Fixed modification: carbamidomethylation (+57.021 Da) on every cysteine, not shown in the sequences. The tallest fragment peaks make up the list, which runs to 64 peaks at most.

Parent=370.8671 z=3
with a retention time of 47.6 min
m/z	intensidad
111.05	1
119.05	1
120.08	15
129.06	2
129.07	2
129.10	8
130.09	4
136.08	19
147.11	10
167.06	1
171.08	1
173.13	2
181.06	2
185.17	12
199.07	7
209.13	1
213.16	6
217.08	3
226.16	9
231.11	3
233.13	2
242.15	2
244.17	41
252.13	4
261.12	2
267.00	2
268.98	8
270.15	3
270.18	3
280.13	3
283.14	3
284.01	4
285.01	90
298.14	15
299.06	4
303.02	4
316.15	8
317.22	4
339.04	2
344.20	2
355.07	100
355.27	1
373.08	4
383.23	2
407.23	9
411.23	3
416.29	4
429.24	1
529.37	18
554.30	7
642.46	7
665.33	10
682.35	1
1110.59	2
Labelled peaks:
y2: 244.17
imm(Y): 136.08
imm(F): 120.08
b3-H2O: 298.14
y1: 147.11
y5-NH3: 665.33
y3: 407.23
y2-H2O: 226.16
y1-H2O: 129.10
b3: 316.15
y4: 554.30
b2-H2O: 199.07
y1-NH3: 130.09
b2: 217.08
b4-H2O: 411.23
p: 1110.59
b4: 429.24
y5: 682.35
Matches:
* ESVLQFYPK, 0.99
Error: +3.4 ppm
Share of listed intensity explained: 36%
Bond coverage: 7 of 8
Protein match: SUMO-activating enzyme subunit 2 (UBA2, Q9UBT2)
Species: Homo sapiens
Order not shown by the fragments: E1-S2

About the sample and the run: Taxonomy: Homo sapiens. The digestion used trypsin. Peptide fragmentation: HCD.